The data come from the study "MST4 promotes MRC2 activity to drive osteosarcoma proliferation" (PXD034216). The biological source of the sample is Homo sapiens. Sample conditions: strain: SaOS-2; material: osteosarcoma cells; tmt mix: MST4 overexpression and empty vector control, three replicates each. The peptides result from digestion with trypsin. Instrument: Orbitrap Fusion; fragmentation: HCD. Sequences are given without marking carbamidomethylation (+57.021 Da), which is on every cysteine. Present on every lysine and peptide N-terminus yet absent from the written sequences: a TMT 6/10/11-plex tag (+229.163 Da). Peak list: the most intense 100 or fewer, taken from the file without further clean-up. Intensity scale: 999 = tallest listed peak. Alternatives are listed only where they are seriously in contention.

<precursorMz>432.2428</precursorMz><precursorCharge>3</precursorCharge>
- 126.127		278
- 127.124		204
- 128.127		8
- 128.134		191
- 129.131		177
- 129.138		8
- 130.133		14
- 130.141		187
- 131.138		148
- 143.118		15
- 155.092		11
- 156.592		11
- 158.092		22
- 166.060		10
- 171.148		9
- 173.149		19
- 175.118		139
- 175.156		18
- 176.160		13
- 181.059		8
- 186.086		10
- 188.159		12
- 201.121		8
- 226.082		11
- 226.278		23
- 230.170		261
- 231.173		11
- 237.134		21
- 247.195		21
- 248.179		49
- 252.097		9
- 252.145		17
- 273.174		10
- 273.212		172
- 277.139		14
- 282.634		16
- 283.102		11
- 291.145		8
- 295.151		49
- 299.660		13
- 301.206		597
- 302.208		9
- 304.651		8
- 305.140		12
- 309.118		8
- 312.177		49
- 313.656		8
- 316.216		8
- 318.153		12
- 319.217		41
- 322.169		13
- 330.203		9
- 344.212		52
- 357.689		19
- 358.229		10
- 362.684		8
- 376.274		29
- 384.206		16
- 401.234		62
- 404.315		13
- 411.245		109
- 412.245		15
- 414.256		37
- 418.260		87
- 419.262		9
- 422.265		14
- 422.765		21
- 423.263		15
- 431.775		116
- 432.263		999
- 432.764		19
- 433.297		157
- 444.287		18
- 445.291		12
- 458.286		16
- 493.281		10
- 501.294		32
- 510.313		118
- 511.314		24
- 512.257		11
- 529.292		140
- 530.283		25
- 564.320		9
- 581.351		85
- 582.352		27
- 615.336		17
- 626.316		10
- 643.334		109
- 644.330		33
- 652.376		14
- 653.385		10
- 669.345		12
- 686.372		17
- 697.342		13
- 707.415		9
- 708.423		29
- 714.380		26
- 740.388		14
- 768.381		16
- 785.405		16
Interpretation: NGQNAAVVHR [0.99]
Monoisotopic mass: 1293.7105 Da | Precursor error: -3.0 ppm | Bond coverage: 9 of 9 | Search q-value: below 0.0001 | Organism: Homo sapiens
What each peak is: reporter 126.127, reporter 127.124, reporter 128.127, reporter 128.134, reporter 129.131, reporter 129.138, reporter 130.133, reporter 130.141, reporter 131.138, y2²⁺ 156.592, y1-NH3 158.092, y1 175.118, tag ion 230.170, tag ion isotope 231.173, y2-NH3 295.151, y2 312.177, a1 316.216, b1 344.212, b2-NH3 384.206, b2 401.234, y3 411.245, y3 isotope 412.245, y4-NH3 493.281, a3 501.294, y4 510.313, y4 isotope 511.314, b3 529.292, y5-NH3 564.320, y5 581.351, y5 isotope 582.352, a4 615.336, b4 643.334, a5 686.372, b5-NH3 697.342, b5 714.380, b6-NH3 768.381, b6 785.405